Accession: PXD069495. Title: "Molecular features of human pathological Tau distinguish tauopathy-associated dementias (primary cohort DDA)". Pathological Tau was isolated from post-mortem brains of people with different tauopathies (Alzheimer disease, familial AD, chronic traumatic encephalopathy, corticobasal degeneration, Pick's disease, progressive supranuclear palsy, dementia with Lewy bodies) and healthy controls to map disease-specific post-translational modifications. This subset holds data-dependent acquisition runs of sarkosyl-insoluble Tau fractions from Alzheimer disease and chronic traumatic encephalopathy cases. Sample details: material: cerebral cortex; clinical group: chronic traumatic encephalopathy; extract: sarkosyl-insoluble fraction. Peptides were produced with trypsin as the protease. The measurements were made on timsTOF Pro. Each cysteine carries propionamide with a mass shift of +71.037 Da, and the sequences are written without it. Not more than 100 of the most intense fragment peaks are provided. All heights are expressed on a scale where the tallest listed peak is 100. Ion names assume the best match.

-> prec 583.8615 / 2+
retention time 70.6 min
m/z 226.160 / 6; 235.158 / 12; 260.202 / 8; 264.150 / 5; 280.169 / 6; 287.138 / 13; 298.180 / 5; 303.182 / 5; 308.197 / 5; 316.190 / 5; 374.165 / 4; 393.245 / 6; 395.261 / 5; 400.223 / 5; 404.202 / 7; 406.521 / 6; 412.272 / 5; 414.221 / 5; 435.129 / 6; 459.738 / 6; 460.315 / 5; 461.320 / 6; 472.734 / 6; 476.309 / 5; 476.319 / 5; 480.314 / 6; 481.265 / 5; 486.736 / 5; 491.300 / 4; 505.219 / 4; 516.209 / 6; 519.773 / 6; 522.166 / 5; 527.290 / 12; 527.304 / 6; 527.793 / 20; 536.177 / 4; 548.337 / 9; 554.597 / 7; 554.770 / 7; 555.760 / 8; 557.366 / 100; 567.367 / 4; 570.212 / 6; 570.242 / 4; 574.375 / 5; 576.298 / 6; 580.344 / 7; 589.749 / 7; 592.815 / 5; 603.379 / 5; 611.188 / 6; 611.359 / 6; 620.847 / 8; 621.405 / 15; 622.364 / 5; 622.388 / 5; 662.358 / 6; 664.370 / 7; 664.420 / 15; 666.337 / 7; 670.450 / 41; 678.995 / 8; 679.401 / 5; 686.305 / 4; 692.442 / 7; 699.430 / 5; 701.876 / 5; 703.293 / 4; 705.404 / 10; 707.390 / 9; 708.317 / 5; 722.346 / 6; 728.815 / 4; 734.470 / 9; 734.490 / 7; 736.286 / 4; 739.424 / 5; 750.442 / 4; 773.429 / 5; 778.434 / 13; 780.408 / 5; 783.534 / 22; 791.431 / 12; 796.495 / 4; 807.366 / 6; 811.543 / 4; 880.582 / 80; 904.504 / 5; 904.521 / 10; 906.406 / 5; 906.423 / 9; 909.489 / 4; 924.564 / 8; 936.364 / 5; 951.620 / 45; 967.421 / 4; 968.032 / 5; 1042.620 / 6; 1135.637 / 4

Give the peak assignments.
460.315 (y4), 557.366 (y5 +P), 670.450 (y6 +L), 783.534 (y7 +L), 880.582 (y8 +P), 951.620 (y9 +A), 476.319 (y9(2+)), 287.138 (b3 +SQA)

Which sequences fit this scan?
SQAPLLPSLLK
P(correct): 99%

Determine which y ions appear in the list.
y4, y5, y6, y7, y8 and y9.

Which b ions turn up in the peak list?
b3.